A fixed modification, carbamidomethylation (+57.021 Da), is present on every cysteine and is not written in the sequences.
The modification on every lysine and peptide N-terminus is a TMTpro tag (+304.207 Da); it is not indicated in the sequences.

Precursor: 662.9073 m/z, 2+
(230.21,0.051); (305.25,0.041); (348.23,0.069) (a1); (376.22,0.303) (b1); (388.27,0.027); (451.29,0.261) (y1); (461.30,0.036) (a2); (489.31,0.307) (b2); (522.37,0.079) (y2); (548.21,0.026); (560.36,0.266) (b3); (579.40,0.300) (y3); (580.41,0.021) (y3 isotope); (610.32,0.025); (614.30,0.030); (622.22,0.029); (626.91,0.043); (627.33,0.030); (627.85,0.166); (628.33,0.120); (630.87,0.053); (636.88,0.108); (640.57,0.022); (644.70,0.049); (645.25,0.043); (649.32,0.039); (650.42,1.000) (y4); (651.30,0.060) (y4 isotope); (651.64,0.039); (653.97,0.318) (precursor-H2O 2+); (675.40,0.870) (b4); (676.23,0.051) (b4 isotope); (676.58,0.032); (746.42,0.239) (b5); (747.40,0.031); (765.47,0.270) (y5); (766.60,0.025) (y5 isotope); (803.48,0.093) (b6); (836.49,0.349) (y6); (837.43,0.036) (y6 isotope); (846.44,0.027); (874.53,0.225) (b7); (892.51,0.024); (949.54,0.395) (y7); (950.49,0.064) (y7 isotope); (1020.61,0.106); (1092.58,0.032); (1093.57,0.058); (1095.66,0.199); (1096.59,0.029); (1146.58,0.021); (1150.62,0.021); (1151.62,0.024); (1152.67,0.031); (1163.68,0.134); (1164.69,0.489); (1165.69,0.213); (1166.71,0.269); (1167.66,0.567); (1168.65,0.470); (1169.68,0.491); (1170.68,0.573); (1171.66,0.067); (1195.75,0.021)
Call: ALADAGAK
Posterior probability: 0.99
Calculated monoisotopic mass: 1323.8007 Da | Precursor mass error: -0.5 ppm | Explained intensity: 54% | Backbone bonds with an ion: 7 of 7 | Precursor neutral mass: 1323.800 Da

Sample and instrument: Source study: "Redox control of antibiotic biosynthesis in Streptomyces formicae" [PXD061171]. This sample is of Streptomyces formicae origin. Conditions of this sample: material: whole-cell biomass; medium: SFM agar; time: 5 days growth. Protease used: trypsin. Data were collected with CID fragmentation on Orbitrap Eclipse. MS2 resolution: low (0.5 m/z tolerance).